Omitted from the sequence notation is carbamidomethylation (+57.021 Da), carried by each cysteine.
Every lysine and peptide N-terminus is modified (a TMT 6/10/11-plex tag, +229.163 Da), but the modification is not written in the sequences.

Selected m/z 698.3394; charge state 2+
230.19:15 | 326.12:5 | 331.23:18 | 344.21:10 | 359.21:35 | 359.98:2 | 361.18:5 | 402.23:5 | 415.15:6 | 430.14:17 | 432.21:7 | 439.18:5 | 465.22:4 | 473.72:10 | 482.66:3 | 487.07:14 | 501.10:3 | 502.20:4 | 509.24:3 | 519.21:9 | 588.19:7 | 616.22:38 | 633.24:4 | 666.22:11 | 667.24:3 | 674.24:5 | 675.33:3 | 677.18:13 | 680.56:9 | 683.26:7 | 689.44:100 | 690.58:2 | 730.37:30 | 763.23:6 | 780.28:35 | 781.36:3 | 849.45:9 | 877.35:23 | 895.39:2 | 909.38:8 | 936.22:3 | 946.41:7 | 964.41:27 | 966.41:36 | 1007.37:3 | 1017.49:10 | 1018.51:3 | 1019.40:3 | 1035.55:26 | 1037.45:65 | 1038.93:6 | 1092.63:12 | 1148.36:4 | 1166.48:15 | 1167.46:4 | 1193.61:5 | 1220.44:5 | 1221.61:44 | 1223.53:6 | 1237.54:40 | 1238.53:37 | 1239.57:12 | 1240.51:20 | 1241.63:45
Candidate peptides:
1. EAGENFSAGER, probability 0.99
Formula: C55[13C]4H91N16[15N]O22 | Mass error: +1.0 ppm | Protein match: Multidrug resistance-associated protein (PAPYR_4396, A0ABQ8UQM7) | Residues: 1353-1363 | Organism: Paratrimastix pyriformis | Measured neutral mass: 1394.664 Da | Order not shown by the fragments: none
Annotation:
a1 331.23
y3-NH3 344.21
b1 359.21
y3 361.18
a2 402.23
y4-NH3 415.15
b2 430.14
y4 432.21
b3 487.07
y5-H2O 501.10
y5-NH3 502.20
y5 519.21
a4 588.19
b4 616.22
y6 666.22
y6 iso1 667.24
precursor-H2O++ 689.44
b5 730.37
y7-NH3 763.23
y7 780.28
y7 iso1 781.36
a6 849.45
b6 877.35
y8 909.38
b7-H2O 946.41
b7 964.41
y9 966.41
b8-H2O 1017.49
y10-H2O 1019.40
b8 1035.55
y10 1037.45
b9 1092.63
a10 1193.61
b10 1221.61

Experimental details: The origin of the sample is Paratrimastix pyriformis. The sample: material: cells; tmt channels: differential centrifugation subcellular fractions (LOPIT). The proteins were cleaved with trypsin. Fragmentation by CID; spectra measured on Orbitrap Fusion. Fragments were measured at unit resolution, so match them within 0.5 m/z.